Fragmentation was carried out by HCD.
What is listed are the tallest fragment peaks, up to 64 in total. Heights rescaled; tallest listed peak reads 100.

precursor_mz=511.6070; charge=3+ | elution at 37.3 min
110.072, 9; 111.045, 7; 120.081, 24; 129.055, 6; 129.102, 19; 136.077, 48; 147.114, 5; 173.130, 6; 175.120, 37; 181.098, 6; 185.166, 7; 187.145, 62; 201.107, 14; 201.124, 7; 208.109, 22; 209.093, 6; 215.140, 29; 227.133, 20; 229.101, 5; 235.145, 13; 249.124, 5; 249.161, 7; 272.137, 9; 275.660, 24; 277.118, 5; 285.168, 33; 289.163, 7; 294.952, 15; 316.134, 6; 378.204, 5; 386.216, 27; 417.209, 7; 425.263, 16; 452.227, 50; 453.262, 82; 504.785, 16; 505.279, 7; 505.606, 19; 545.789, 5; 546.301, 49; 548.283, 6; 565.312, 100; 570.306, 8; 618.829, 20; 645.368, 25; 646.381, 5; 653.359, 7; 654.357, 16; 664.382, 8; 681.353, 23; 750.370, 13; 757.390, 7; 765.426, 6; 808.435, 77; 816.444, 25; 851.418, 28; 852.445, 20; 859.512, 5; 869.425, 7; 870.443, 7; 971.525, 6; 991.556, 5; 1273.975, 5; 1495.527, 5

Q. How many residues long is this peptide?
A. Its length is 13 residues.

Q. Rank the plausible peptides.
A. RQPAPMSTVLYNR
ID confidence: 0.99

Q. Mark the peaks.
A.
136.08  Y immonium
173.13  internal-TV-CO
175.12  y1
201.11  internal-PM-CO
201.12  internal-TV
227.13  b4^2
229.10  internal-PM
272.14  y2-NH3
275.66  b5^2
285.17  b2
289.16  y2
316.13  internal-PMS
425.26  a4
452.23  y3
453.26  b4
505.61  prec-H2O^3
548.28  y4-NH3
565.31  y4
653.36  a6
664.38  y5
681.35  b6
750.37  b7-H2O
765.43  y6
851.42  b8-H2O

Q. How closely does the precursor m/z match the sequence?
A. Using the theoretical m/z of 511.6049, one obtains an error of +4.1 ppm.